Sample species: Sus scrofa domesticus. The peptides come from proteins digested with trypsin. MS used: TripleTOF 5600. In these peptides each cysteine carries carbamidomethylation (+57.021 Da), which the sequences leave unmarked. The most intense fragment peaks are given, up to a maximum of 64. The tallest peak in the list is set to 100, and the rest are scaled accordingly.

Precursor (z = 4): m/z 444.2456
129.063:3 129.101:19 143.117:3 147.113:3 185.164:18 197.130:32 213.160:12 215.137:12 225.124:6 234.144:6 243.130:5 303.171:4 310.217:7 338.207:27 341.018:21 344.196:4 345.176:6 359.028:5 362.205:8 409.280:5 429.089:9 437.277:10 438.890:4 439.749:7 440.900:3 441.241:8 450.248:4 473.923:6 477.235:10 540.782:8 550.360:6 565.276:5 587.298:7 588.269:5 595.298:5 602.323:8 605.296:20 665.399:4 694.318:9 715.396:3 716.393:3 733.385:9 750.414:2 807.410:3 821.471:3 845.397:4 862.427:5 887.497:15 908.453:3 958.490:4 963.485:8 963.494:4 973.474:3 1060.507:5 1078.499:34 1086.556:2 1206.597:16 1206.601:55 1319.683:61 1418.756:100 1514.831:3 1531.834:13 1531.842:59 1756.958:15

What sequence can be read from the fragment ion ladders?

A precursor at m/z 444.2456 with charge 4+ means a neutral mass of 1772.953 Da.

The y ladder begins at 19.018 (water plus a proton) and is read from the C-terminus:
y1 147.113: +128.095 = K
y2 234.144: +87.031 = S
y3 362.205: +128.061 = Q
y4 477.235: +115.030 = D
y5 605.296: +128.061 = Q
y6 733.385: +128.089 = K
y7 862.427: +129.042 = E
y8 963.485: +101.058 = T
y9 1078.499: +115.014 = D
y10 1206.597: +128.098 = K
y11 1319.683: +113.086 = L/I
y12 1418.756: +99.073 = V
y13 1531.834: +113.078 = L/I
Interval from the last y ion to the full peptide (MH+): 242.13 = a gap that fits E + L/I, or K + N (order open)

Sequence with mass gaps: [gap 242.13]LVLKDTEKQDQSK. Any L could be I.

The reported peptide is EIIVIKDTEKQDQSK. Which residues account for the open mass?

- EI: calculated 242.127, observed 242.13
The whole peptide comes to 1772.952 Da, against 1772.953 measured.

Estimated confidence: almost certain
Labelled peaks: y1 at 147.113, y2 at 234.144, y3 at 362.205, y4 at 477.235, y5 at 605.296, y6 at 733.385, y7 at 862.427, y8 at 963.485, y9 at 1078.499, y10 at 1206.597, y11 at 1319.683, y12 at 1418.756, y13 at 1531.834, b2 at 243.130, y1-H2O at 129.101, y3-H2O at 344.196, y3-NH3 at 345.176, y5-NH3 at 588.269, y7-NH3 at 845.397, y9-H2O at 1060.507, y10-NH3^2 at 595.298, y13-NH3 at 1514.831, b2-H2O at 225.124, b3-H2O at 338.207, b4-H2O at 437.277, b5-H2O at 550.360, a2 at 215.137, precursor-H2O^4 at 439.749, internal-IV-CO at 185.164, internal-IV at 213.160